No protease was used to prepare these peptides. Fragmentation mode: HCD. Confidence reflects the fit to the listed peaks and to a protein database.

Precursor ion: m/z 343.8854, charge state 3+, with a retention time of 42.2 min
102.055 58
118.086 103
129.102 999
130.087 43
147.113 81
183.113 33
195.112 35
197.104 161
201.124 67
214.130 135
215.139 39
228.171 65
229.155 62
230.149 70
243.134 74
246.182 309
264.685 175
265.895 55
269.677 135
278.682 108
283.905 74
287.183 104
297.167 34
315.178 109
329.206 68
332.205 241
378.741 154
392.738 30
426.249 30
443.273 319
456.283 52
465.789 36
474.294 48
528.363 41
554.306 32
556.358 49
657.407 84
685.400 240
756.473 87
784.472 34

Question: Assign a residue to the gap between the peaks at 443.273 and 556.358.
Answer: Gap 113.085: leucine or isoleucine (L/I), residue mass 113.084.

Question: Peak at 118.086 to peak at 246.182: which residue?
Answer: For a gap of 128.096, the match is lysine (K), with residue mass 128.095.

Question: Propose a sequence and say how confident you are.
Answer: GRTKLEVKV, 99%

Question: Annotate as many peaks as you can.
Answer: y1+ 118.086; y2+ 246.182; y4+ 474.294; b2+ 214.130; b3+ 315.178; b4+ 443.273; b5+ 556.358; b5++ 278.682; b6+ 685.400; b7+ 784.472; b7++ 392.738; y2-H2O+ 228.171; y2-NH3+ 229.155; y4-H2O+ 456.283; b2-NH3+ 197.104; b3-H2O+ 297.167; b4-NH3+ 426.249; b5-H2O++ 269.677; a3+ 287.183; a5+ 528.363; a6+ 657.407; a7+ 756.473; internal LE-CO 215.139; internal TK 230.149; internal LE 243.134; immonium E 102.055